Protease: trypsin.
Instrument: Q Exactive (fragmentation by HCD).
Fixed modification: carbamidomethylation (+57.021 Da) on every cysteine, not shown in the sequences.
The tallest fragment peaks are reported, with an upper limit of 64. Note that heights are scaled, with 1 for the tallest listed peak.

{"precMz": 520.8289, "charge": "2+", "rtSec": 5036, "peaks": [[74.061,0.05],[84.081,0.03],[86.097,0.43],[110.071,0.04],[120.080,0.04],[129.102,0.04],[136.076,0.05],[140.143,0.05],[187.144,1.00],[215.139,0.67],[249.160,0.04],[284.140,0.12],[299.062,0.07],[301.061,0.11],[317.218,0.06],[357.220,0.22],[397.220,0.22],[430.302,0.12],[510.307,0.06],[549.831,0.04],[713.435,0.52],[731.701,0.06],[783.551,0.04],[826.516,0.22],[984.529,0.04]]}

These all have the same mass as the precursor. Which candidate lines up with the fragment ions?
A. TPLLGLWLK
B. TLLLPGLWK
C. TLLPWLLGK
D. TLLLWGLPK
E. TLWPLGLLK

C fits best. The counts of b and y ions that match are 0 for A, 4 for B, 6 for C, 4 for D and 3 for E.

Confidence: almost certain
Assignments:
* 187.144 = a2
* 215.139 = b2
* 713.435 = y6
* 86.097 = Imm-L/I
* 826.516 = y7
* 357.220 = y6 2+
* 397.220 = internal-LPW
* 284.140 = internal-PW
* 430.302 = y4
* 510.307 = internal-LLPW
* 317.218 = y3
* 74.061 = a1
* 129.102 = y1-H2O
* 84.081 = Imm-K-NH3